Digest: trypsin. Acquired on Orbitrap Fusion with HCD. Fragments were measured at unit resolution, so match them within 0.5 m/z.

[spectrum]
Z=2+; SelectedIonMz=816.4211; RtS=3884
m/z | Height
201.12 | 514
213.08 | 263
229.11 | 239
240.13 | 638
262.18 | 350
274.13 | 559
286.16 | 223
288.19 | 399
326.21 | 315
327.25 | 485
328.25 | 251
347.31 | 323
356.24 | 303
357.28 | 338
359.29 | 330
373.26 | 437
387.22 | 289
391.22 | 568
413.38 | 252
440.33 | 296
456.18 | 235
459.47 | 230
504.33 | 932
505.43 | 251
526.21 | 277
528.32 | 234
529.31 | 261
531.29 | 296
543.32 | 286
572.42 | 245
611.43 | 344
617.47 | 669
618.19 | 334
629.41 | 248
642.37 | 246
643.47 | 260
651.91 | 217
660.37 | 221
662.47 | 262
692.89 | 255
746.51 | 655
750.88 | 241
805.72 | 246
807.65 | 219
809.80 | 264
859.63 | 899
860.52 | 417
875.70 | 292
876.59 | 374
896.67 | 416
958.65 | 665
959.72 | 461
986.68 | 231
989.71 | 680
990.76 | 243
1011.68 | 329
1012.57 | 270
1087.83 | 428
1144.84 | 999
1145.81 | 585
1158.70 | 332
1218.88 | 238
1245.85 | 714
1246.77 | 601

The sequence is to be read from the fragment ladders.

A precursor at m/z 816.4211 with charge 2+ means a neutral mass of 1630.828 Da.

Stepping through the y ions from the C-terminus, beginning from water plus a proton (19.018):
y2 262.18: +243.16 = tentatively D + K/Q, or E + N, or G + W, or R + S, order unknown
y3 391.22: +129.04 = E
y4 504.33: +113.11 = L/I
y5 617.47: +113.14 = L/I
y6 746.51: +129.04 = E
y7 859.63: +113.12 = L/I
y8 958.65: +99.02 = V
y9 1087.83: +129.18 = E
y10 1144.84: +57.01 = G
y11 1245.85: +101.01 = T
The last y ion falls 385.98 short of MH+, which corresponds to a gap, left open

From a start of one proton (1.007), the b ions read from the N-terminal end:
b2 201.12: +200.11 = tentatively A + E, or C + P, or L/I + S, or T + V, order unknown
b ion 387.22: +186.10 = tentatively W, or A + D, or E + G, or S + V, order unknown

Partial sequence: {200.11}{186.10}TGEVLELLE{243.16}. L is written for L/I.

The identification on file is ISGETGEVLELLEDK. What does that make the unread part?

IS weighs 200.116, for the gap of 200.11.
GE weighs 186.064, for the gap of 186.10.
DK weighs 243.122, for the gap of 243.16.
Peptide mass: 1630.830 Da (calculated).

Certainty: 0.99
Marked peaks:
1144.84 y10+
504.33 y4+
859.63 y7+
1245.85 y11+
617.47 y5+
958.65 y8+
746.51 y6+
1246.77 y11+ isotope
1145.81 y10+ isotope
391.22 y3+
201.12 b2+
959.72 y8+ isotope
1087.83 y9+
860.52 y7+ isotope
262.18 y2+
387.22 b4+
505.43 y4+ isotope
807.65 precursor-H2O++